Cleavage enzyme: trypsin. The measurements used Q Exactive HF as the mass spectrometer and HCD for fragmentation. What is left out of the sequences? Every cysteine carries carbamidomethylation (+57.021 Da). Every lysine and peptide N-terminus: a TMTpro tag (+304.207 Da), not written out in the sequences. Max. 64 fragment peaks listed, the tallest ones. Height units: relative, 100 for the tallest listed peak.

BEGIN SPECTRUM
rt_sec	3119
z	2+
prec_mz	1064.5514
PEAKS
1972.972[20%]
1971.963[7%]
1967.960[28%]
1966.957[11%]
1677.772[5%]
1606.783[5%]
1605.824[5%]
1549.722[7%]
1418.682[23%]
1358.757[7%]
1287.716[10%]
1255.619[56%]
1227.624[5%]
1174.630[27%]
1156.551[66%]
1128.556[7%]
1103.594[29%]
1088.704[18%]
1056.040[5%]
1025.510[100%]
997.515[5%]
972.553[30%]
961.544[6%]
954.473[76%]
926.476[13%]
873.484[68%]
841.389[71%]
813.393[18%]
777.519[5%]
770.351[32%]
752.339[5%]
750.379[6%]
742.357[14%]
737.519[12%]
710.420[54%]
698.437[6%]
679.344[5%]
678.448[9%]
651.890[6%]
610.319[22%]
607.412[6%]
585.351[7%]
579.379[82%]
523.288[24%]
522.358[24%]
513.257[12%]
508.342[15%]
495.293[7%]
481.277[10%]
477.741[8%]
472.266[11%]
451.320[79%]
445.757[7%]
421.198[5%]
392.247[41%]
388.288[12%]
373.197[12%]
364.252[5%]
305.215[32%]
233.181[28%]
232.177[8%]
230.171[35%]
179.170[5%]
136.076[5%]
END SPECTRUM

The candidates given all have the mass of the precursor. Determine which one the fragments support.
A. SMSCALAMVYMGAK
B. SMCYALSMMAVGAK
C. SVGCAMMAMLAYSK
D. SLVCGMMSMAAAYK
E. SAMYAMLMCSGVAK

A = SMSCALAMVYMGAK.

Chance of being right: 99%
Fragment annotation:
136.076: immonium Y
305.215: tag ion
364.252: a1
392.247: b1
451.320: y1
495.293: a2
522.358: y2
523.288: b2
579.379: y3
610.319: b3
710.420: y4
742.357: a4
752.339: b4-H2O
770.351: b4
813.393: a5
841.389: b5
873.484: y5
926.476: a6
954.473: b6
972.553: y6
997.515: a7
1025.510: b7
1056.040: p-NH3 2+
1103.594: y7
1128.556: a8
1156.551: b8
1174.630: y8
1227.624: a9
1255.619: b9
1287.716: y9
1358.757: y10
1418.682: b10
1549.722: b11
1605.824: y12
1677.772: b13